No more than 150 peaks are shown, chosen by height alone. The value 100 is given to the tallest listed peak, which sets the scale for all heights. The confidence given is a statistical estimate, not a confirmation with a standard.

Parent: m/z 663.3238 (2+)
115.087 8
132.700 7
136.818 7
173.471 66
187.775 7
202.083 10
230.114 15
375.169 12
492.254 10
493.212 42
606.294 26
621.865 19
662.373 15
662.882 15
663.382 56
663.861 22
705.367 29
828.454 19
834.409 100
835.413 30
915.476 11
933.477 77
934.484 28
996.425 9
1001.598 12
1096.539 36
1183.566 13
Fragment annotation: 493.212 -> y_4; 606.294 -> y_5 +L; 705.367 -> y_6 +V; 834.409 -> y_7 +E; 933.477 -> y_8 +V; 1096.539 -> y_9 +Y; 1183.566 -> y_10 +S; 230.114 -> b_3 +AAS; 492.254 -> b_5 +YV; 915.476 -> y_8-H2O; 375.169 -> b_4-H2O; 115.087 -> a_2; 835.413 -> y_7 isotope; 934.484 -> y_8 isotope
Top candidate: AASYVEVLC[Carbamidomethyl]EGK
Probability correct: 0.99
Explained intensity: 62%
Bond coverage: 7 of 11
Protein match: 2-isopropylmalate synthase (leu3, B6K1B6)
Residues: 538-549
Species: Schizosaccharomyces japonicus
Neutral mass: 1324.633 Da
Order taken from the database: C9-K12

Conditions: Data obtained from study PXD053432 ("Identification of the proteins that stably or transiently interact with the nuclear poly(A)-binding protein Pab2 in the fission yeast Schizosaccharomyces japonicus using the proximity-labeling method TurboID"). Sample species: Schizosaccharomyces japonicus. The sample: material: vegetative cells; genotype: Pab2-TurboID fusion; treatment: bait: Pab2-TurboID proximity labeling; extract: streptavidin enrichment of biotinylated proteins. Digest: trypsin. Note that the data were acquired on Orbitrap Fusion with HCD fragmentation.